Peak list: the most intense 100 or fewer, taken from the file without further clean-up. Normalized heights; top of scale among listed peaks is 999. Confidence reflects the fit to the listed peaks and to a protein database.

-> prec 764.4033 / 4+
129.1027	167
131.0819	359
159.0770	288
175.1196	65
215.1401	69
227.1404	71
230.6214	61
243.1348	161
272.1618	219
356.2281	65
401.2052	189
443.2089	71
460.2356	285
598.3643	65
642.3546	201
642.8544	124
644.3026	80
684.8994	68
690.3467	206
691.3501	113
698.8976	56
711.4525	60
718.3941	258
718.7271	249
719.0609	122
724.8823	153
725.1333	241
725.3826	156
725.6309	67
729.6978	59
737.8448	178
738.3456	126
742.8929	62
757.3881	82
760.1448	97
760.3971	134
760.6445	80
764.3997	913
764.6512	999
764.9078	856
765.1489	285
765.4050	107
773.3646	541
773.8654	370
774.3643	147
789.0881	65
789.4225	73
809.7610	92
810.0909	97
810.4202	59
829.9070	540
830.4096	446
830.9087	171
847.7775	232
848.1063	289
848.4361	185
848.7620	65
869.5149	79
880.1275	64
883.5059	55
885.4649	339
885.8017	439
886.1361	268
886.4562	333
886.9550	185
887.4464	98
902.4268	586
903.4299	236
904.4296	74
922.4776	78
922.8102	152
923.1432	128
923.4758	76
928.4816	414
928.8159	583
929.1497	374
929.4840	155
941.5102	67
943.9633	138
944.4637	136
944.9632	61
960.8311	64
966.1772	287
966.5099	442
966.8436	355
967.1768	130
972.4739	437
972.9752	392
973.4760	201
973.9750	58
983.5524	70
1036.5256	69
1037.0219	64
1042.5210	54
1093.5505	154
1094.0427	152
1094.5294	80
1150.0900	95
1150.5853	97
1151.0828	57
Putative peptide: SALELNKINKGDILAAERTDPDMVPGMR
Confidence in the match: secure, 99%
Modifications: none
Theoretical neutral mass: 3053.5638 Da
Precursor mass error: +6.6 ppm
Explained intensity: 90%
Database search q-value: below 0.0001
From protein: Phosphoenolpyruvate synthase (DVU_1833, Q72B07)
Organism: Nitratidesulfovibrio vulgaris
Peak identities:
y1: 175.1196
y4: 460.2356
y4^2: 230.6214
y6: 690.3467
y8: 902.4268
y13^2: 737.8448
y14^2: 773.3646
y15^2: 829.9070
y16^2: 886.4562
y17^2: 943.9633
y18^2: 972.4739
y19^2: 1036.5256
y20^2: 1093.5505
y21^2: 1150.0900
y22^3: 809.7610
y23^3: 847.7775
y24^3: 885.4649
y25^3: 928.4816
y26^3: 966.1772
y26^4: 724.8823
b2: 159.0770
b3: 272.1618
b4: 401.2052
b8: 869.5149
b9: 983.5524
b12^2: 642.3546
b13^2: 698.8976
b20^3: 718.3941
b22^3: 789.0881
y4-NH3: 443.2089
a2: 131.0819
prec-NH3^4: 760.1448
prec^4: 764.3997
int. LE-CO: 215.1401
int. LE: 243.1348
int. LNK: 356.2281
b12^2 iso1: 642.8544
y6 iso1: 691.3501
b20^3 iso1: 718.7271
b20^3 iso2: 719.0609
y26^4 iso1: 725.1333
y26^4 iso2: 725.3826
y26^4 iso3: 725.6309
y13^2 iso1: 738.3456
prec-NH3^4 iso1: 760.3971
prec-NH3^4 iso2: 760.6445
prec^4 iso1: 764.6512
prec^4 iso2: 764.9078
y14^2 iso1: 773.8654
y14^2 iso2: 774.3643
b22^3 iso1: 789.4225
y22^3 iso1: 810.0909
y22^3 iso2: 810.4202
y15^2 iso1: 830.4096
y15^2 iso2: 830.9087
y23^3 iso1: 848.1063
y23^3 iso2: 848.4361
y24^3 iso1: 885.8017
y24^3 iso2: 886.1361
y16^2 iso1: 886.9550
y8 iso1: 903.4299
y8 iso2: 904.4296
y25^3 iso1: 928.8159
y25^3 iso2: 929.1497
y25^3 iso3: 929.4840
y17^2 iso1: 944.4637
y17^2 iso2: 944.9632
y26^3 iso1: 966.5099
y26^3 iso2: 966.8436
y26^3 iso3: 967.1768
y18^2 iso1: 972.9752
y18^2 iso2: 973.4760
y18^2 iso3: 973.9750
y19^2 iso1: 1037.0219
y20^2 iso1: 1094.0427
y21^2 iso1: 1150.5853
y21^2 iso2: 1151.0828

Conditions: Species listed for the study: Nitratidesulfovibrio vulgaris str. Hildenborough and Methanococcus maripaludis S2. The sample: material: whole cells; medium: CCMA medium, anaerobic, 37 °C; time: stationary phase. Enzyme: trypsin. For these measurements the instrument was Orbitrap Exploris 480 and fragmentation was done by HCD.